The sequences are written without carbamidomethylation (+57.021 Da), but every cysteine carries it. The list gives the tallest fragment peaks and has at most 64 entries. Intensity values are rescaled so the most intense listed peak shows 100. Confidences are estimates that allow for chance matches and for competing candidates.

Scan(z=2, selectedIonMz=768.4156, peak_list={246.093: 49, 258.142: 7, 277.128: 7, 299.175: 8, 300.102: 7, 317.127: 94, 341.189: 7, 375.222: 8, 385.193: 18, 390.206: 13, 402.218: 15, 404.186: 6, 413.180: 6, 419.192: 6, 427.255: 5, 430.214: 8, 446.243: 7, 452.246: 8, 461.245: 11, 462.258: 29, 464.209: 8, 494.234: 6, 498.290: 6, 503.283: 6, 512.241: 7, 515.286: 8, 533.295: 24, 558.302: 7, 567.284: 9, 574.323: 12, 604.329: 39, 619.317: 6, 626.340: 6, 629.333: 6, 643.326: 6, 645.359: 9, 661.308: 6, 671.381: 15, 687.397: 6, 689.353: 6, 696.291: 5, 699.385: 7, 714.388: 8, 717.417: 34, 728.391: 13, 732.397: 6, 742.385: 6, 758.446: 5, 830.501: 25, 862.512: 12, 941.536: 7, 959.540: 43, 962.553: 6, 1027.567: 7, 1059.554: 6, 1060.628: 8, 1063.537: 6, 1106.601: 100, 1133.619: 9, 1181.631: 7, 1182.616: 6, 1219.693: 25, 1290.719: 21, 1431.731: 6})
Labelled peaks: 375.22 [y(3) +VT(+27.99)K]; 462.26 [y(4) +S]; 533.30 [y(5) +A]; 604.33 [y(6) +A]; 717.42 [y(7) +I]; 830.50 [y(8) +I]; 959.54 [y(9) +E]; 1106.60 [y(10) +F]; 1219.69 [y(11) +I]; 1290.72 [y(12) +A]; 246.09 [b(2) +MN]; 317.13 [b(3) +A]; 430.21 [b(4) +I]; 258.14 [y(2)-H2O]; 515.29 [y(5)-H2O]; 699.39 [y(7)-H2O]; 941.54 [y(9)-H2O]; 300.10 [b(3)-NH3]; 413.18 [b(4)-NH3]; 402.22 [a(4)]; 299.18 [int. NAI]; 390.21 [int. IFE]; 427.26 [int. EIIA]; 446.24 [int. NAIF]; 461.25 [int. AIFE]; 503.28 [int. IFEI]
Leading candidate: MNAIFEIIAASVT(+27.99)K, probability 80%; else MNAIFEIIAAS(+27.99)VTK, probability 5%
From protein: Apolipoprotein A-I (apoa1, O42175) | Protein positions: 246-259 | Species: Sparus aurata

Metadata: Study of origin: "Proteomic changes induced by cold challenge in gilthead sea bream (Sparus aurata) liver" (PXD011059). Sample: Sparus aurata. Proteins were proteolysed with trypsin. Acquisition instrument: Q-Tof Ultima.